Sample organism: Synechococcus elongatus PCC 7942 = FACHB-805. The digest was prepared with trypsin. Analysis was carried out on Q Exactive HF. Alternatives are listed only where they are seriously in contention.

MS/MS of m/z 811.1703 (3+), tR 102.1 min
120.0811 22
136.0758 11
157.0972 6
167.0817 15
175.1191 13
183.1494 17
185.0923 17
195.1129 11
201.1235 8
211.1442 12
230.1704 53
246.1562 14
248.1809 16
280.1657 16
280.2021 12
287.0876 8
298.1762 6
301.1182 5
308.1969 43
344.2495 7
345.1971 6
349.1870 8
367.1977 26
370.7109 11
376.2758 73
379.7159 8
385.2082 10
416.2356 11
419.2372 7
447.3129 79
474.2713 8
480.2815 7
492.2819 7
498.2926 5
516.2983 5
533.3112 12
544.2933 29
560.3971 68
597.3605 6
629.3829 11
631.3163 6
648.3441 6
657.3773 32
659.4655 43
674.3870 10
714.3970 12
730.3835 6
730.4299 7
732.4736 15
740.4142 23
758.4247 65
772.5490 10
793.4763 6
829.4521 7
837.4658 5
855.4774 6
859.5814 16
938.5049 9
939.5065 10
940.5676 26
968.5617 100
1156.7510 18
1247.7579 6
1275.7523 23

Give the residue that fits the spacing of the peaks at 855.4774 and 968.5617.
The gap equals 113.0843 and corresponds to leucine or isoleucine (L/I), which has a residue mass of 113.0841.

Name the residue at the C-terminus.
Lysine [K].

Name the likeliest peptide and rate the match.
(tmt)-GEQLTPLPPLPSLSLVLAK(tmt)
Est. probability: 99%

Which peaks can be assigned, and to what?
[(376.2758, "y1 +K(tmt)"), (447.3129, "y2 +A"), (560.3971, "y3 +L"), (659.4655, "y4 +V"), (772.5490, "y5 +L"), (859.5814, "y6 +S"), (1156.7510, "y9 +PSL"), (732.4736, "y12^2+ +PPL"), (416.2356, "b2 +(tmt)-GE"), (544.2933, "b3 +Q"), (657.3773, "b4 +L"), (758.4247, "b5 +T"), (855.4774, "b6 +P"), (968.5617, "b7 +L"), (1275.7523, "b10 +PPL"), (740.4142, "b5-H2O"), (837.4658, "b6-H2O"), (516.2983, "a3"), (629.3829, "a4"), (730.4299, "a5"), (940.5676, "a7"), (1247.7579, "a10"), (157.0972, "internal PS-CO"), (167.0817, "internal PS-H2O"), (183.1494, "internal PL-CO"), (185.0923, "internal PS"), (195.1129, "internal PP"), (201.1235, "internal SL"), (211.1442, "internal PL"), (280.1657, "internal LPS-H2O"), (298.1762, "internal LPS"), (308.1969, "internal PLP"), (385.2082, "internal PSLS"), (492.2819, "internal PPLPS"), (498.2926, "internal PSLSL"), (597.3605, "internal PSLSLV"), (230.1704, "intact tag")]

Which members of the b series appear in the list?
b2, b3, b4, b5, b6, b7 and b10.

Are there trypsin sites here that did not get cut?
None present.